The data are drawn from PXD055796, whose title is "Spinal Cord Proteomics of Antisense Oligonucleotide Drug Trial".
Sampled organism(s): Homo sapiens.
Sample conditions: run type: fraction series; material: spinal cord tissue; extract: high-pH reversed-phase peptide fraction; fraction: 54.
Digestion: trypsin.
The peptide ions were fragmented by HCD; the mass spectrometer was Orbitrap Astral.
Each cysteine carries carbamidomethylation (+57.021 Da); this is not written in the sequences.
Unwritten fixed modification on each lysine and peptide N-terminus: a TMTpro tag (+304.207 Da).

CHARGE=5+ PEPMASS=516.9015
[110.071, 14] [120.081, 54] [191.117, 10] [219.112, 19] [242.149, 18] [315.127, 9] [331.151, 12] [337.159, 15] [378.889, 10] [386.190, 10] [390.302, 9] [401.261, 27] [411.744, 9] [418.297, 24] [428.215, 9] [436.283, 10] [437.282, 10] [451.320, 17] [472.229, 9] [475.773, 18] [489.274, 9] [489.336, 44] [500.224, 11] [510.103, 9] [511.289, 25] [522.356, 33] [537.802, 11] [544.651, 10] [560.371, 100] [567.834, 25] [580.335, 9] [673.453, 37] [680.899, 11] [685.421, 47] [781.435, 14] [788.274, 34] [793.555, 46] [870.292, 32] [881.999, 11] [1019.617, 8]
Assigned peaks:
  451.320 y1+ +K
  522.356 y2+ +A
  685.421 y3+ +Y
  411.744 y4++ +H
  475.773 y6++ +AG
  511.289 y7++ +A
  567.834 y8++ +I
  378.889 y8+++
  781.435 y12++
  418.297 b1+ +I
  489.336 b2+ +A
  560.371 b3+ +A
  673.453 b4+ +L
  1019.617 b7+ +QAF
  390.302 a1+
  191.117 AF-CO internal
  219.112 AF internal
  242.149 LQ internal
  315.127 ADQ internal
  337.159 AAGH internal
  428.215 ADQL internal
  110.071 imm(H)
  120.081 imm(F)
Peptide call: IAALQAFADQLIAAGHYAK
Confidence: secure, 99%
Close rivals: none close
Chemical formula: C107[13C]14H192N26[15N]4O31; Calculated mass: 2579.4721 Da; Error: -0.4 ppm; Explained intensity: 68%; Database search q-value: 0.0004; Source protein: Spectrin alpha chain, non-erythrocytic 1 (SPTAN1, Q13813); Location: 1501-1519; Protein's organism: Homo sapiens; Measured neutral mass: 2579.471 Da; Residues whose order the peaks leave open: Q5-F7, A8-L11, A14-G15